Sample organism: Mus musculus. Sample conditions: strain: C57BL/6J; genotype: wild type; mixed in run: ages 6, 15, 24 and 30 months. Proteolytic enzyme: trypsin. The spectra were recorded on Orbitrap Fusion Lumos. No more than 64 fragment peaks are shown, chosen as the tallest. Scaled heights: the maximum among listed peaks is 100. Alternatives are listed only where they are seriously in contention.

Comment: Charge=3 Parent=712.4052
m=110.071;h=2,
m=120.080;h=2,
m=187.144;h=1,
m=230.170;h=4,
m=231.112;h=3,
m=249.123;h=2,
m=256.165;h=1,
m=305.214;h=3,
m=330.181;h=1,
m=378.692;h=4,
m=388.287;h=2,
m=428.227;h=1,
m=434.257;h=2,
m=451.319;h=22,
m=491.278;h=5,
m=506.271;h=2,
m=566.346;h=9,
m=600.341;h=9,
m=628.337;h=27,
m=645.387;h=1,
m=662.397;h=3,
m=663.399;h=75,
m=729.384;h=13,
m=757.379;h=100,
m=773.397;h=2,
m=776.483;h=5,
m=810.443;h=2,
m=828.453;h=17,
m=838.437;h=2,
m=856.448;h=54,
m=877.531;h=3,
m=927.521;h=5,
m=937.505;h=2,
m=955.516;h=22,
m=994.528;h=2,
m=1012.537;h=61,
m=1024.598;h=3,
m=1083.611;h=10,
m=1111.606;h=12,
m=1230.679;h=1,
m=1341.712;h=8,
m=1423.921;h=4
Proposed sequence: (+304.21)-EGHEVVGVFTIPDK(+304.21), firm
Calculated mass: 2134.1920 Da; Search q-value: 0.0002; Protein: Cytosolic 10-formyltetrahydrofolate dehydrogenase (Aldh1l1, Q8R0Y6); Location: 22-35; Precursor neutral mass: 2134.194 Da; Order not fixed by the main ion series: none
Matched peaks: y1+ 451.319, y2+ 566.346, y3+ 663.399, y4+ 776.483, y5+ 877.531, y6+ 1024.598, b1+ 434.257, b2+ 491.278, b3+ 628.337, b4+ 757.379, b5+ 856.448, b6+ 955.516, b7+ 1012.537, b8+ 1111.606, y3-H2O+ 645.387, b5-H2O+ 838.437, b6-H2O+ 937.505, b7-H2O+ 994.528, b10-H2O+ 1341.712, a3+ 600.341, a4+ 729.384, a5+ 828.453, a6+ 927.521, a8+ 1083.611, int(FT-H2O) 231.112, int(FT) 249.123, int(VVG) 256.165, imm(H) 110.071, imm(F) 120.080, whole tag 305.214